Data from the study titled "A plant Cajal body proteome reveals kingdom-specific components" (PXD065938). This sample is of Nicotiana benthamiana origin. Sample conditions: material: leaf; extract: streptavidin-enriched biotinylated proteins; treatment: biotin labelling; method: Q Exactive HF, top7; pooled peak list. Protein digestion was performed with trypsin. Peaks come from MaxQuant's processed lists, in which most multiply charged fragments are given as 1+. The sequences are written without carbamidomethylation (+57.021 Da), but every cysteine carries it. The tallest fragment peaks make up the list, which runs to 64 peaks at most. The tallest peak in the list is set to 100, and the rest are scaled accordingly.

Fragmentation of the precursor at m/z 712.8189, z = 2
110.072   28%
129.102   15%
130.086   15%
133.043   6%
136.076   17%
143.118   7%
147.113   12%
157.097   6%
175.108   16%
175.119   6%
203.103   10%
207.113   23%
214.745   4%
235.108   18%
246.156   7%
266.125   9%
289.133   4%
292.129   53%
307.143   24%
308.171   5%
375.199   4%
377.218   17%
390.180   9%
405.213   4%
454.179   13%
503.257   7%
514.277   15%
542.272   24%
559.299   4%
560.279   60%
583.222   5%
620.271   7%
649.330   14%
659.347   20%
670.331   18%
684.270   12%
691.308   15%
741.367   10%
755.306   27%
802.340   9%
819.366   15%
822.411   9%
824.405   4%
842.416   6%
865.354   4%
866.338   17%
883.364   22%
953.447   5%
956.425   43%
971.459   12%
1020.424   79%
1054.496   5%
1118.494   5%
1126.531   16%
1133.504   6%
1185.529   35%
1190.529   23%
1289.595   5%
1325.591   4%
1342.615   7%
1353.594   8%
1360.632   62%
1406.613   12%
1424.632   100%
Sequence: AYGIHQATEM[+15.9949]CK
Certainty: confident
PTMs: oxidation on M10 | Elemental formula: C59H93N17O20S2 | Monoisotopic mass: 1423.6224 Da | Share of listed intensity explained: 72% | Backbone bonds with an ion: 11 of 11 | Observed mass: 1423.623 Da
Interpreted peaks:
110.072   28% <H immonium>
129.102   15% <y1-H2O>
130.086   15% <y1-NH3>
133.043   6% <C(cam) immonium>
136.076   17% <Y immonium>
143.118   7% <n/a>
147.113   12% <y1>
157.097   6% <n/a>
175.108   16% <n/a>
175.119   6% <n/a>
203.103   10% <n/a>
207.113   23% <a2>
214.745   4% <n/a>
235.108   18% <b2>
246.156   7% <n/a>
266.125   9% <HQ internal>
289.133   4% <y2-H2O>
292.129   53% <b3>
307.143   24% <y2>
308.171   5% <GIH internal>
375.199   4% <n/a>
377.218   17% <a4>
390.180   9% <y3-CH4SO>
405.213   4% <b4>
454.179   13% <y3>
503.257   7% <n/a>
514.277   15% <a5>
542.272   24% <b5>
559.299   4% <n/a>
560.279   60% <n/a>
583.222   5% <y4>
620.271   7% <y5-CH4SO>
649.330   14% <n/a>
659.347   20% <n/a>
670.331   18% <b6>
684.270   12% <y5>
691.308   15% <y6-CH4SO>
741.367   10% <b7>
755.306   27% <y6>
802.340   9% <n/a>
819.366   15% <y7-CH4SO>
822.411   9% <n/a>
824.405   4% <b8-H2O>
842.416   6% <b8>
865.354   4% <y7-H2O>
866.338   17% <y7-NH3>
883.364   22% <y7>
953.447   5% <b9-H2O>
956.425   43% <y8-CH4SO>
971.459   12% <b9>
1020.424   79% <y8>
1054.496   5% <b10-CH4SO>
1118.494   5% <b10>
1126.531   16% <y10-CH4SO>
1133.504   6% <y9>
1185.529   35% <n/a>
1190.529   23% <y10>
1289.595   5% <y11-CH4SO>
1325.591   4% <n/a>
1342.615   7% <n/a>
1353.594   8% <y11>
1360.632   62% <n/a>
1406.613   12% <n/a>
1424.632   100% <prec>